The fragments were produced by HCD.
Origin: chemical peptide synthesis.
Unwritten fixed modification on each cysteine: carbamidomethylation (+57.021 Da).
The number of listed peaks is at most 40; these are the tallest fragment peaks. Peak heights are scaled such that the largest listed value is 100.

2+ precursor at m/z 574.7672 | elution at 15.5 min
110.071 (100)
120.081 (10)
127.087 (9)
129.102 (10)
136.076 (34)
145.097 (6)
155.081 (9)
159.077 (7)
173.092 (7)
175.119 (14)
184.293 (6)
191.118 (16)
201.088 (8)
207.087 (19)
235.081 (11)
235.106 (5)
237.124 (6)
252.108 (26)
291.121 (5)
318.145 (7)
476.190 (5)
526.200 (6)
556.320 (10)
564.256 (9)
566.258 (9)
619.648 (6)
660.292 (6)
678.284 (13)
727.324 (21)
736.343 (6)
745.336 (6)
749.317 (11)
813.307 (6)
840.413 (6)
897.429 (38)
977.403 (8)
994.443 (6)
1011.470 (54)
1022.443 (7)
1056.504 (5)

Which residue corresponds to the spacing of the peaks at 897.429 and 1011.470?
With a residue mass of 114.043, asparagine (N) matches the gap of 114.041.

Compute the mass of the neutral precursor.
Neutral mass: 1147.520 Da; formula: (m/z − 1.00728) × 2.

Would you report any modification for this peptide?
No, nothing to report.

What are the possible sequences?
1. HNGLYACSAR, very strong

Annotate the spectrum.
[(110.071, "Imm-H"), (1011.470, "y9"), (897.429, "y8"), (136.076, "Imm-Y"), (252.108, "b2"), (727.324, "y6"), (175.119, "y1"), (235.081, "b2-NH3"), (564.256, "y5"), (566.258, "precursor-NH3++"), (159.077, "int SA"), (840.413, "y7"), (994.443, "y9-NH3"), (291.121, "b3-H2O"), (235.106, "int YA"), (476.190, "y4-NH3")]